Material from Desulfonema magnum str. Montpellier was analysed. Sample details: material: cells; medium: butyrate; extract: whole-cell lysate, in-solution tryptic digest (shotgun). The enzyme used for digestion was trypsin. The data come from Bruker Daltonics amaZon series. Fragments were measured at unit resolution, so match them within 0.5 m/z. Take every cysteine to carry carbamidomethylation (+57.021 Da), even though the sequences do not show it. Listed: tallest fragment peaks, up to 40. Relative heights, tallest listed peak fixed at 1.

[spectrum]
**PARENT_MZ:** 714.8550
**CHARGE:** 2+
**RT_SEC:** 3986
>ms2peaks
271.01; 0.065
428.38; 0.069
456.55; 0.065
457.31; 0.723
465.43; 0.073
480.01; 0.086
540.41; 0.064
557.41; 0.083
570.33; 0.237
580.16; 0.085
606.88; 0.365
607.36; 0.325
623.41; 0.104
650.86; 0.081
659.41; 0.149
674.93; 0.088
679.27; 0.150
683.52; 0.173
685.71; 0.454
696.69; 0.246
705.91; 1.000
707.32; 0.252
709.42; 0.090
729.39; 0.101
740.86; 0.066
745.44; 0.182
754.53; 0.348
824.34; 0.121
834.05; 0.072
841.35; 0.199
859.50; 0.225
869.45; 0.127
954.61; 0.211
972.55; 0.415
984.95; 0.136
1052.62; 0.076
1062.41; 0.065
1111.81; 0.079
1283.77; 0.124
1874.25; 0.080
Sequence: TDTQNDAIINPVK (99%)
Modified residues: none | Precursor mass error: -21.1 ppm | From protein: Uridine phosphorylase (dnm_055090, A0A975BQY8) | Position in protein: 2-14 | Taxon: Desulfonema magnum | Residues the ladder does not order: T1-D2, Q4-N5, N10-K13
Interpreted peaks: 457.31 y4 | 570.33 y5 | 683.52 y6 | 754.53 y7 | 869.45 y8 | 1111.81 y10 | 606.88 y11^2+ | 859.50 b8 | 972.55 b9 | 428.38 b4-18 | 729.39 b7-17 | 841.35 b8-18 | 954.61 b9-18 | 705.91 prec-18^2+